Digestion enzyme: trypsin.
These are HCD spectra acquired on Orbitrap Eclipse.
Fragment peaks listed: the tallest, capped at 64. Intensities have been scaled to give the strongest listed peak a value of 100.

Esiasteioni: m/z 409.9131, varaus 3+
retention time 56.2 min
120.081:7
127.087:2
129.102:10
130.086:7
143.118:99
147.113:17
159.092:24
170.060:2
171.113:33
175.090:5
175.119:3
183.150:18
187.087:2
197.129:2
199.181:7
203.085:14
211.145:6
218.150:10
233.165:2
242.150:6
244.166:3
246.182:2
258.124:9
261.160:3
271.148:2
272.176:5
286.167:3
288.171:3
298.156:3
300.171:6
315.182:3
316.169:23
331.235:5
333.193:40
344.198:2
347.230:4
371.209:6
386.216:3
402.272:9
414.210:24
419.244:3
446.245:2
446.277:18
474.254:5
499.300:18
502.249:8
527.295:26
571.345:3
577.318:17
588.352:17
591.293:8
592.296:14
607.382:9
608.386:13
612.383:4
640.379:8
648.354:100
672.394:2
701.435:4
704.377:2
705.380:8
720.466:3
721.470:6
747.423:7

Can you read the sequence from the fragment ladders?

Taking the precursor at m/z 409.9131 with its charge of 3+, we get a neutral mass of 1226.717 Da.

y ions in order from the C-terminus, measured from water plus a proton (19.018):
y1 147.113: +128.095 = K
y2 218.150: +71.037 = A
y3 331.235: +113.085 = L/I
y4 402.272: +71.037 = A
y5 588.352: +186.080 = W
y6 701.435: +113.083 = L/I
MH+ - last y ion: 526.29 = a gap that this step does not resolve

The b series is read from the N-terminus and starts from a proton (1.007):
b(n) 414.210: +413.203 = a gap that this step does not resolve
b(n) 527.295: +113.085 = L/I
b(n) 640.379: +113.084 = L/I

So far the sequence reads {413.203}LLWALAK, with masses in place of the unread parts. Mass does not tell L from I, so L stands for either.

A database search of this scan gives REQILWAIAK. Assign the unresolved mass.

413.203 Da is REQ, whose residues add up to 413.202.
Calculated mass 1226.714 Da; observed 1226.717 Da.

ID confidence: almost certain, 99%
Labelled peaks:
m/z 129.102: y1-H2O
m/z 130.086: y1-NH3
m/z 147.113: y1
m/z 159.092: imm W
m/z 218.150: y2
m/z 272.176: y7(3+)
m/z 286.167: y5-NH3(2+)
m/z 331.235: y3
m/z 371.209: LWA internal
m/z 386.216: a3
m/z 402.272: y4
m/z 414.210: b3
m/z 499.300: a4
m/z 527.295: b4
m/z 588.352: y5
m/z 612.383: a5
m/z 640.379: b5
m/z 701.435: y6